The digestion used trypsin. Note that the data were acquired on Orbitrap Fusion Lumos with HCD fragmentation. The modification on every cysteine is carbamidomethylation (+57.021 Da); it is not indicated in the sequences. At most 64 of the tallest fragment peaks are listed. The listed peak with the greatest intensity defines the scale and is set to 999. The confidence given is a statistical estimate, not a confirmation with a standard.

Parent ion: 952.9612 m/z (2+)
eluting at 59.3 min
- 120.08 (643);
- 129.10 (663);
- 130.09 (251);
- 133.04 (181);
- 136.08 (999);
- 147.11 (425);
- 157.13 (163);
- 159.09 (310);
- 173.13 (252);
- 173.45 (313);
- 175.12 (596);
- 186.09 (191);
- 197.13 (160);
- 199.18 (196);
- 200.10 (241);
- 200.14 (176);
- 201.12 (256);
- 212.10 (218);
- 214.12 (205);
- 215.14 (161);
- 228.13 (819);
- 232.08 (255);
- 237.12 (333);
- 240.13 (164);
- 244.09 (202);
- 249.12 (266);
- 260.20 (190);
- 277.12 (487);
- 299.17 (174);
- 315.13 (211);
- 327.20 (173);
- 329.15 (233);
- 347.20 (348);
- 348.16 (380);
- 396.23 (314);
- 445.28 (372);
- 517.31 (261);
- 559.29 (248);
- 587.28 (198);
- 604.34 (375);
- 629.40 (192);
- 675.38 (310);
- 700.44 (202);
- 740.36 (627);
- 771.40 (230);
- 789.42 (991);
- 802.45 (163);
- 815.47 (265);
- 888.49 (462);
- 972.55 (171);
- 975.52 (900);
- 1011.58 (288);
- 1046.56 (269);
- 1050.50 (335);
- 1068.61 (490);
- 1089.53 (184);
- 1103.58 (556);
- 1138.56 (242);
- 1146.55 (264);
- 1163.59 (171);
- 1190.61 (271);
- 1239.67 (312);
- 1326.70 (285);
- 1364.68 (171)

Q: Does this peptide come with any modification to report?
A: No, none.

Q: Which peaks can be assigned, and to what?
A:
m/z 147.11: y1
m/z 260.20: y2
m/z 445.28: y4
m/z 629.40: y6
m/z 700.44: y7
m/z 815.47: y8
m/z 1011.58: y10
m/z 1068.61: y11
m/z 1239.67: y13
m/z 1326.70: y14
m/z 277.12: b2
m/z 348.16: b3
m/z 129.10: y1-H2O
m/z 130.09: y1-NH3
m/z 249.12: a2
m/z 299.17: AIN internal
m/z 120.08: imm F
m/z 133.04: imm C(cam)

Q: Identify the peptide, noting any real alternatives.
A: FEACASGNGPVDAAINAIK (confidence 99%)

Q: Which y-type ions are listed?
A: y1, y2, y4, y6, y7, y8, y10, y11, y13 and y14.

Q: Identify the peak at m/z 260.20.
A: That peak, m/z 260.20, is y2: the last 2 residues (IK), charge 1+.

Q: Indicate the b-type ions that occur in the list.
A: b2 and b3.

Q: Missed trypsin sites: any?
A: None were missed.